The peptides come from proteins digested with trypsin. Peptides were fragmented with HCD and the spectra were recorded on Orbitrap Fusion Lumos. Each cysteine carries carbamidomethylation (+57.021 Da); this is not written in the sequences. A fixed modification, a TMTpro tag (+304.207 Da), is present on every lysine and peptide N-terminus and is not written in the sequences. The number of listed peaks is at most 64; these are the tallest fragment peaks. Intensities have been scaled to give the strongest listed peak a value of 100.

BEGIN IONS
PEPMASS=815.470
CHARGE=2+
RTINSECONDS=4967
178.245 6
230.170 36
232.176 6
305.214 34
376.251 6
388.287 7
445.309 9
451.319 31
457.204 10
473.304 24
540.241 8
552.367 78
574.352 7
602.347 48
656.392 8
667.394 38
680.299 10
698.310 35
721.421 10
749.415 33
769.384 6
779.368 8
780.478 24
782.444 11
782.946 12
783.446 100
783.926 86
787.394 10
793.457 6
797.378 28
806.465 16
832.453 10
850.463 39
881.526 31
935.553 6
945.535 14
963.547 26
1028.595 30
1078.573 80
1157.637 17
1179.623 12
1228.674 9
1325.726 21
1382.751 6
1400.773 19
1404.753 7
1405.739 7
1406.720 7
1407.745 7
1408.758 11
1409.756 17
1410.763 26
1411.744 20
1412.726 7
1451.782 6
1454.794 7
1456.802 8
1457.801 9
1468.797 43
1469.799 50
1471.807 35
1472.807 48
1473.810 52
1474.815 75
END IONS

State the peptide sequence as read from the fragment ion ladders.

Precursor (2+) at m/z 815.470: neutral mass 1628.925 Da.

y series, reading in from the C-terminus, initial value water plus a proton (19.018):
y1 451.319: +432.301 = K(+304.21)
y2 552.367: +101.048 = T
y3 667.394: +115.027 = D
y4 780.478: +113.084 = L/I
y5 881.526: +101.048 = T
y6 1028.595: +147.069 = F
y7 1157.637: +129.042 = E
y8 1228.674: +71.037 = A
Subtract the last y ion from the whole peptide (MH+): 401.26 = P with the terminal +304.21

Take a proton (1.007) as the start and read the b series from the N-terminus:
b2 473.304: +472.297 = a gap consistent with A + P, after taking off the terminal +304.21
b3 602.347: +129.043 = E
b4 749.415: +147.068 = F
b5 850.463: +101.048 = T
b6 963.547: +113.084 = L/I
b7 1078.573: +115.026 = D
b8 1179.623: +101.050 = T
End of the b ladder to MH+ - H2O: 432.30 = K(+304.21)

This spectrum was matched to PAEFTIDTK, which has a computed mass of 1628.927 Da. The mass differences alone cannot distinguish L from I.

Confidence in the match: 99%
Labelled peaks: 451.319 (y1) | 552.367 (y2) | 667.394 (y3) | 780.478 (y4) | 881.526 (y5) | 1028.595 (y6) | 1157.637 (y7) | 1228.674 (y8) | 473.304 (b2) | 602.347 (b3) | 749.415 (b4) | 850.463 (b5) | 963.547 (b6) | 1078.573 (b7) | 1179.623 (b8) | 832.453 (b5-H2O) | 945.535 (b6-H2O) | 445.309 (a2) | 574.352 (a3) | 721.421 (a4) | 935.553 (a6) | 806.465 (parent-H2O(2+)) | 305.214 (whole tag)